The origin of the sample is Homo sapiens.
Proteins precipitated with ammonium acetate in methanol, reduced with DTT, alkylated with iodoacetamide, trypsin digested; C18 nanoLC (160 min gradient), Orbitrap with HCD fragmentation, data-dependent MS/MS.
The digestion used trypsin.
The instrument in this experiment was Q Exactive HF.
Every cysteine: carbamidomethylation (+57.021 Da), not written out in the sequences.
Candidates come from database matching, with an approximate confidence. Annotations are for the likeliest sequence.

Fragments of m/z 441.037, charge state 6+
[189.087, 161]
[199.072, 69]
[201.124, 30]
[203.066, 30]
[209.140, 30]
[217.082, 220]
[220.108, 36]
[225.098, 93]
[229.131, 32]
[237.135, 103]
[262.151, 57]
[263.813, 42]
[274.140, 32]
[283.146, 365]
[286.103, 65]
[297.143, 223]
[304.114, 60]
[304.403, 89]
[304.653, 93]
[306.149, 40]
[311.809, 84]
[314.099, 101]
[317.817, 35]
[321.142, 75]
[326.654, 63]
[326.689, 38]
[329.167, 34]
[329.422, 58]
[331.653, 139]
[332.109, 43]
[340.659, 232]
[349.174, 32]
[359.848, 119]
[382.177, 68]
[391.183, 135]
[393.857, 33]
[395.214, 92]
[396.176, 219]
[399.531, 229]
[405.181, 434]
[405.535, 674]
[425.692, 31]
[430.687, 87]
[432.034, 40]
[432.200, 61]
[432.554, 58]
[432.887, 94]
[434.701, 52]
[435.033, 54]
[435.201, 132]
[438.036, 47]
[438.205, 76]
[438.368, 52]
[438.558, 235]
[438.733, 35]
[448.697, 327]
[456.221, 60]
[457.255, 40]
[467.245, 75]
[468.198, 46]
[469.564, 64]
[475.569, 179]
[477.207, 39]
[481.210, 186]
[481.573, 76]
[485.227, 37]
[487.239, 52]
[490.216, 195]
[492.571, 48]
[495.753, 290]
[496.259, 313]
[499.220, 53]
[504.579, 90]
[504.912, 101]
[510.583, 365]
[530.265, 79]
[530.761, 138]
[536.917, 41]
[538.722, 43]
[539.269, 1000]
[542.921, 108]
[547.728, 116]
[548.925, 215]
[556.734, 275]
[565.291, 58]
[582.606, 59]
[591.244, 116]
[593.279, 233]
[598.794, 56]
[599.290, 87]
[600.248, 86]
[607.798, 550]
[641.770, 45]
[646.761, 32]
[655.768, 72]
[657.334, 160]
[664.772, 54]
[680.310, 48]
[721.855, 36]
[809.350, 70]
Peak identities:
* 189.087 = TS internal
* 199.072 = SE-H2O internal
* 203.066 = DS internal
* 209.140 = VH-CO internal
* 217.082 = SE internal
* 225.098 = SH internal
* 237.135 = VH internal
* 262.151 = y2
* 263.813 = y6+++
* 286.103 = SES-H2O internal
* 297.143 = b5++
* 304.114 = SES internal
* 314.099 = DSE-H2O internal
* 326.689 = y5++
* 331.653 = b6-H2O++
* 332.109 = DSE internal
* 340.659 = b6++
* 359.848 = y10+++
* 395.214 = y6++
* 396.176 = b7-H2O++
* 405.181 = b7++
* 405.535 = y11+++
* 438.036 = precursor-H2O^6
* 438.205 = precursor-H2O^6 isotope
* 438.368 = precursor-H2O^6 2nd isotope
* 438.558 = y12+++
* 438.733 = y7++
* 448.697 = b8++
* 456.221 = b4
* 467.245 = y8++
* 481.573 = y13+++
* 487.239 = y9-NH3++
* 490.216 = b9-H2O++
* 495.753 = y9++
* 496.259 = y4
* 499.220 = b9++
* 510.583 = y14+++
* 530.265 = y10-H2O++
* 530.761 = y10-NH3++
* 539.269 = y10++
* 547.728 = b10-H2O++
* 548.925 = y15+++
* 556.734 = b10++
* 582.606 = y16+++
* 591.244 = b11-H2O++
* 593.279 = b5
* 598.794 = y11-H2O++
* 599.290 = y11-NH3++
* 600.248 = b11++
* 607.798 = y11++
* 655.768 = b12-H2O++
* 657.334 = y12++
* 664.772 = b12++
* 680.310 = b6
* 721.855 = y13++
* 809.350 = b7
Best candidate: (-17.03)-QRTSHSESTDSEVHSGGSHRPHSR [0.99]
Mods: cyclisation to pyroglutamate on the N-terminus
Molecular formula: C104H161N41O41
Explained intensity: 73%
From protein: Filaggrin-2 (FLG2, Q5D862)
Residues whose order the peaks leave open: Q1-S4, P21-H22, S23-R24